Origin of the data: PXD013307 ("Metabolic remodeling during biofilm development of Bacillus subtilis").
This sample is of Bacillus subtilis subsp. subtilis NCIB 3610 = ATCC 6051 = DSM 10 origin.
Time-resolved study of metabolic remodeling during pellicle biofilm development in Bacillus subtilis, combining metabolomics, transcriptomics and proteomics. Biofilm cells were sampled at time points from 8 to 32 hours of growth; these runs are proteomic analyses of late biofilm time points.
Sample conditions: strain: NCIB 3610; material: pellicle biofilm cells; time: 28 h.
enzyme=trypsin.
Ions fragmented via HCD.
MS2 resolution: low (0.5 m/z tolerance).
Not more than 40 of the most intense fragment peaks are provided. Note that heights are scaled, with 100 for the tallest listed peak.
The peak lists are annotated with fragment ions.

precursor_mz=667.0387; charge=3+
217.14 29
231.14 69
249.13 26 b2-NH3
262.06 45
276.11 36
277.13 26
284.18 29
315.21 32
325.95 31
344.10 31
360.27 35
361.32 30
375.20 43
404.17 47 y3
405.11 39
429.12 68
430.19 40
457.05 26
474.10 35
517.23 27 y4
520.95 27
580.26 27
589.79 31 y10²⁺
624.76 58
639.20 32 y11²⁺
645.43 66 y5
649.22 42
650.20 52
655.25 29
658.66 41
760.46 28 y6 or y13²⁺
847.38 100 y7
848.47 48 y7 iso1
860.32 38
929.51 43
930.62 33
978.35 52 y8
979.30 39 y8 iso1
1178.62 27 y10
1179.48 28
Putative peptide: KHLTEIVSLMSDQLTKR 0.99
Precursor error: +0.5 ppm
Bond coverage: 7 of 16
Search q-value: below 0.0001
Protein match: Negative regulator of genetic competence ClpC/MecB (clpC, P37571)
Protein positions: 717-733
Precursor neutral mass: 1998.094 Da
Order not shown by the fragments: K1-I6, S8-L9, S11-D12, T15-R17